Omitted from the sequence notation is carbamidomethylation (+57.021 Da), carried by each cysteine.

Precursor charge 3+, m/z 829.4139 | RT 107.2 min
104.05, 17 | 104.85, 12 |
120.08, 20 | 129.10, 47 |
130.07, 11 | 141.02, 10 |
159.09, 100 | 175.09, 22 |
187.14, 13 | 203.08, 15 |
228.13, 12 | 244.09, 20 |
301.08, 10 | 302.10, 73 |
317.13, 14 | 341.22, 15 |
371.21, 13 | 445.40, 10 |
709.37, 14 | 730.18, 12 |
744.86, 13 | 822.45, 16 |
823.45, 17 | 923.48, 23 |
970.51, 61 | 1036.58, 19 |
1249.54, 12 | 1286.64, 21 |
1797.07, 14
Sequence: MANETGLDFTEQIITLENKYR (high, 90%)
Mods: none | Mass error: +1.6 ppm | Matched intensity: 34% | Bond coverage: 6 of 20 | Precursor neutral mass: 2485.220 Da | Order not fixed by the main ion series: M1-A2, E4-T5, G6-I13, L16-R21
Peak annotations:
104.05, 17 "immonium M" | 104.85, 12 "n/a" |
120.08, 20 "immonium F" | 129.10, 47 "n/a" |
130.07, 11 "n/a" | 141.02, 10 "n/a" |
159.09, 100 "n/a" | 175.09, 22 "a2" |
187.14, 13 "n/a" | 203.08, 15 "b2" |
228.13, 12 "n/a" | 244.09, 20 "n/a" |
301.08, 10 "n/a" | 302.10, 73 "n/a" |
317.13, 14 "b3" | 341.22, 15 "n/a" |
371.21, 13 "n/a" | 445.40, 10 "n/a" |
709.37, 14 "n/a" | 730.18, 12 "n/a" |
744.86, 13 "n/a" | 822.45, 16 "y6" |
823.45, 17 "y6 isotope" | 923.48, 23 "y7" |
970.51, 61 "y16++" | 1036.58, 19 "y8" |
1249.54, 12 "n/a" | 1286.64, 21 "n/a" |
1797.07, 14 "n/a"

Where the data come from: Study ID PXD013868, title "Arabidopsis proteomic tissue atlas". Species: Arabidopsis thaliana. Conditions of this sample: strain: Columbia-0; genotype: wild type. Digestion: trypsin. Fragment spectra were generated by HCD and measured on Q Exactive HF.